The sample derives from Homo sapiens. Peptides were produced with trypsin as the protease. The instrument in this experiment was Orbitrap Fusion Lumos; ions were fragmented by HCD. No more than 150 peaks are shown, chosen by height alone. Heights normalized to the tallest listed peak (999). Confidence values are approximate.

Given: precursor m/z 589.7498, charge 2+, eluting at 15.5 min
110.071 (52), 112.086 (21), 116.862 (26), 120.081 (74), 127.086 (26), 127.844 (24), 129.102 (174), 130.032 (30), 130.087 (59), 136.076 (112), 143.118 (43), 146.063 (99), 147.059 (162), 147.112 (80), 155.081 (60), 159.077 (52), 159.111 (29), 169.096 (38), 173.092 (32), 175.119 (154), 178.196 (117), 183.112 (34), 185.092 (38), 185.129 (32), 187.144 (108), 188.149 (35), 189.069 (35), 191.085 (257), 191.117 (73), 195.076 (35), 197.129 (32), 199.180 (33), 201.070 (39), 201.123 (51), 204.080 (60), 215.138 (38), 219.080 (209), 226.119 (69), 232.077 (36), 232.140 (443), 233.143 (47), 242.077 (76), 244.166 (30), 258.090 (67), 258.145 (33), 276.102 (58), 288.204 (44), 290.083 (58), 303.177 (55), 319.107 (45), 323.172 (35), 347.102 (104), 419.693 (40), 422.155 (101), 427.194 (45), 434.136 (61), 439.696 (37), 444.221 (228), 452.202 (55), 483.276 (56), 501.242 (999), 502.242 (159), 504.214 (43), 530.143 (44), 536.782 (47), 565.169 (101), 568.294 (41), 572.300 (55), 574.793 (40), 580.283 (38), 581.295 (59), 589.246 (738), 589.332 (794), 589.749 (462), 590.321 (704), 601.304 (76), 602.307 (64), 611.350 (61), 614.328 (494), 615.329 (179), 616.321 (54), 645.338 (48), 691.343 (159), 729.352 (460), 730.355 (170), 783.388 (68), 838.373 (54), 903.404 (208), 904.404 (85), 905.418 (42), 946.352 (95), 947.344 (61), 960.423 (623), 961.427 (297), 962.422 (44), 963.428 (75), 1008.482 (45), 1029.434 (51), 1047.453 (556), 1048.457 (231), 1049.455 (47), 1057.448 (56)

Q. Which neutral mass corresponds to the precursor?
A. The expression (m/z − 1.00728) × 2 evaluates to 1177.485 Da.

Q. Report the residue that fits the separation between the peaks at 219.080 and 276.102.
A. A gap of 57.022 fits glycine (G), residue mass 57.021.

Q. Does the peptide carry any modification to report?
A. Modified: yes (propionamide on C4).

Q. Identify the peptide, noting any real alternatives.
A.
1. MSGC(+71.04)DLGPDGR	0.90

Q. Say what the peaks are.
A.
immonium R-NH3 112.086
int GP-CO 127.086
int GP 155.081
y1+ 175.119
a2+ 191.085
b2-H2O+ 201.070
int GC(+71.04)-CO 204.080
b2+ 219.080
int GC(+71.04) 232.077
y2+ 232.140
y2+ iso1 233.143
b3-H2O+ 258.090
b3+ 276.102
int C(+71.04)D 290.083
int SGC(+71.04) 319.107
int GC(+71.04)D 347.102
y4-NH3+ 427.194
int SGC(+71.04)D 434.136
y4+ 444.221
y8++ 452.202
y5+ 501.242
y5+ iso1 502.242
b5+ 565.169
parent++ 589.749
y6+ 614.328
y6+ iso1 615.329
y7+ 729.352
y7+ iso1 730.355
y8+ 903.404
y8+ iso1 904.404
y9+ 960.423
y9+ iso1 961.427
y9+ iso2 962.422
y10-H2O+ 1029.434
y10+ 1047.453
y10+ iso1 1048.457
y10+ iso2 1049.455

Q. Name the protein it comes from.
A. HLA class I histocompatibility antigen, C alpha chain (HLA-C, P10321), residues 122 to 132.

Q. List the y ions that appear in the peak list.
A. y1, y2, y4, y5, y6, y7, y8, y9 and y10.

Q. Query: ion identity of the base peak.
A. At m/z 501.242 the ion is y5+, which denotes the last 5 residues (GPDGR), charge 1+.

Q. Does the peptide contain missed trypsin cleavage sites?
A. Zero missed sites.